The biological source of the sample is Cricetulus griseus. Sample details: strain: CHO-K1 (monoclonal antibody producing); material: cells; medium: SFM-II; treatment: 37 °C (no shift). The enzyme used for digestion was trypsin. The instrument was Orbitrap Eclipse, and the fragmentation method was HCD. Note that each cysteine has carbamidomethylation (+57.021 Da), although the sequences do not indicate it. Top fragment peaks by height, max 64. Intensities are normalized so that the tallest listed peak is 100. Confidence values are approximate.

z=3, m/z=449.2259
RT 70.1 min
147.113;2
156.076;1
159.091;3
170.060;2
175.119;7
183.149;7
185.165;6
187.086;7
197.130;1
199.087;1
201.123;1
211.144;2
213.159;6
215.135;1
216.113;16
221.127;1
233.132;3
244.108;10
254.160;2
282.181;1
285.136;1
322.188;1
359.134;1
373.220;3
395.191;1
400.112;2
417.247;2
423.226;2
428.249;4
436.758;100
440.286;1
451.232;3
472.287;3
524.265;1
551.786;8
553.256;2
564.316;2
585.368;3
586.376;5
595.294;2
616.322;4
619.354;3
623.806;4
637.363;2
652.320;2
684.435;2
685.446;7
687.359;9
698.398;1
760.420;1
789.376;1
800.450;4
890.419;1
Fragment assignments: 175.12 [y1], 553.26 [y4], 652.32 [y5], 789.38 [y6], 395.19 [y6²⁺], 890.42 [y7], 595.29 [y10²⁺], 623.81 [y11²⁺]
Assignment: VGADLTHVFCAR
Confidence in the match: high
Bonds covered: 7 of 11 | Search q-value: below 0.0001 | Taxon: Cricetulus griseus | Order not shown by the fragments: A3-L5, F9-A11
Probably co-isolated: VLVLVPTR [z=2] - 213.16 [b2], 373.22 [y3], 472.29 [y4], 585.37 [y5], 684.44 [y6]